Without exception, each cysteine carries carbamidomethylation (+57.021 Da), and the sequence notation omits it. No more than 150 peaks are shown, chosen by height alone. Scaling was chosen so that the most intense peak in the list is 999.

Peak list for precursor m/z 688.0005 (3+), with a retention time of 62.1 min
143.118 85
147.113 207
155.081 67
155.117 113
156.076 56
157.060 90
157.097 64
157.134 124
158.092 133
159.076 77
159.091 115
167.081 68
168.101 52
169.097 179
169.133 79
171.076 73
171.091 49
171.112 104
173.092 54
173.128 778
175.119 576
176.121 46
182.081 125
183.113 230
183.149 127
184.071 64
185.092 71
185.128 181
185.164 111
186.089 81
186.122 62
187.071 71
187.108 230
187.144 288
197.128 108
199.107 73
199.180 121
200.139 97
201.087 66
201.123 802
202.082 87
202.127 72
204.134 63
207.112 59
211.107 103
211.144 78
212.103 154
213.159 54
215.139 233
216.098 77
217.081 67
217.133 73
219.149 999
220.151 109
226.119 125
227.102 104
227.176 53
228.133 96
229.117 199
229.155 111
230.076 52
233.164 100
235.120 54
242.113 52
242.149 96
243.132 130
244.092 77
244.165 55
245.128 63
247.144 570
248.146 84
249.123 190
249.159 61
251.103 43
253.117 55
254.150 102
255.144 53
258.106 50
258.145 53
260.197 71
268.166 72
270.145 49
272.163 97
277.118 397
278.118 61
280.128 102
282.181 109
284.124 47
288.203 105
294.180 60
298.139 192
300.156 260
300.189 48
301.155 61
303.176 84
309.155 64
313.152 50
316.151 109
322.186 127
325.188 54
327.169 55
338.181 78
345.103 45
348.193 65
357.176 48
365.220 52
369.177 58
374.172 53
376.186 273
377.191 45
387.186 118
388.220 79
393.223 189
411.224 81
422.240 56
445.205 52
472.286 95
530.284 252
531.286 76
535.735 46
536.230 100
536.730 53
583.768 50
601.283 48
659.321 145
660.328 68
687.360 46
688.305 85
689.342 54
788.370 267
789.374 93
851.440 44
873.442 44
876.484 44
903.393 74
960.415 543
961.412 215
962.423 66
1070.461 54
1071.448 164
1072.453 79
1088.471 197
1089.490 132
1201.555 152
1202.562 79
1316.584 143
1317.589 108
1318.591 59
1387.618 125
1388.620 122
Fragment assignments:
175.12  y1+ +R
322.19  y2+ +F
393.22  y3+ +A
530.28  y4+ +H
659.32  y5+ +E
788.37  y6+ +E
903.39  y7+ +D
960.42  y8+ +G
1088.47  y9+ +Q
1201.56  y10+ +L
601.28  y10++
1316.58  y11+ +D
1387.62  y12+ +A
247.14  b2+ +VF
376.19  b3+ +E
158.09  y1-NH3+
1070.46  y9-H2O+
1071.45  y9-NH3+
535.74  y9-H2O++
536.23  y9-NH3++
219.15  a2+
348.19  a3+
282.18  VSL-H2O internal
298.14  EVS-H2O internal
300.16  LAD internal
300.19  VSL internal
316.15  EVS internal
357.18  DLQ internal
387.19  SLAD internal
176.12  y1+ iso1
220.15  a2+ iso1
248.15  b2+ iso1
377.19  b3+ iso1
531.29  y4+ iso1
536.73  y9-NH3++ iso1
660.33  y5+ iso1
789.37  y6+ iso1
961.41  y8+ iso1
962.42  y8+ iso2
1072.45  y9-NH3+ iso1
1202.56  y10+ iso1
1317.59  y11+ iso1
1318.59  y11+ iso2
1388.62  y12+ iso1
Assignment: VFEVSLADLQGDEEHAFR
ID confidence: 0.99
Elemental formula: C91H136N24O31
Monoisotopic mass: 2060.9803 Da
Mass error: -0.3 ppm
Bond coverage: 14 of 17
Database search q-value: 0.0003
Measured neutral mass: 2060.980 Da
Residues whose order the peaks leave open: V1-F2, V4-L6

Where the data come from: The digesting enzyme was trypsin. Peptides were fragmented with HCD.